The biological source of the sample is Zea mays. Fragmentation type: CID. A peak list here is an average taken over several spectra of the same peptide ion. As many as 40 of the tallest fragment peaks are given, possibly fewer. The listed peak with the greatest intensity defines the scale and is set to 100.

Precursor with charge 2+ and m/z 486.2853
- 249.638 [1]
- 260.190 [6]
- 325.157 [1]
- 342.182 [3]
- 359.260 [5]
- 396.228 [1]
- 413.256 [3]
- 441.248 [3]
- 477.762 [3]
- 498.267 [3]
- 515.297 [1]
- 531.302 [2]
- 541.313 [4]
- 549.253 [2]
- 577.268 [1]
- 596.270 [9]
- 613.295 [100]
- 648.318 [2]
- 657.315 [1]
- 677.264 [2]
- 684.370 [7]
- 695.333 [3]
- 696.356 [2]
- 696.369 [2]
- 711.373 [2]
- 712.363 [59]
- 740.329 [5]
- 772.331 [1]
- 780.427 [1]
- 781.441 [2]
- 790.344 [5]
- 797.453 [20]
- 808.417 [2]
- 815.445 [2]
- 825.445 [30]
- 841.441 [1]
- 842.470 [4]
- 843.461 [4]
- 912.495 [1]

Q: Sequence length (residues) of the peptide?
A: It contains 9 residues.

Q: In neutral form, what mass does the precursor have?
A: By the relation M = (m/z − 1.00728) × 2, M is 970.556 Da.

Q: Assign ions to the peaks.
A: {"y2 +LK": 260.190, "y3 +V": 359.260, "y5 +GD": 531.302, "y8 +ANV": 815.445, "b3 +RAN": 342.182, "b4 +V": 441.248, "b5 +G": 498.267, "b5 2+": 249.638, "b6 +D": 613.295, "b7 +V": 712.363, "b8 +L": 825.445, "b3-NH3": 325.157, "b6-NH3": 596.270, "b7-NH3": 695.333, "b8-NH3": 808.417, "a4": 413.256, "a7": 684.370, "a8": 797.453, "precursor-NH3 2+": 477.762}

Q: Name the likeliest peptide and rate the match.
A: RANVGDVLK
Match probability: 99%
Competing matches: nothing close

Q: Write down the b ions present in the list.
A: b3, b4, b5, b6, b7 and b8.

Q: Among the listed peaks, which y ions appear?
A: y2, y3, y5 and y8.

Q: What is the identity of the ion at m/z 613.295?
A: m/z 613.295 is identified as b6, representing the first 6 residues (RANVGD), charge 1+.

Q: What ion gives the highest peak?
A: m/z 613.295, ion b6, the first 6 residues (RANVGD), charge 1+.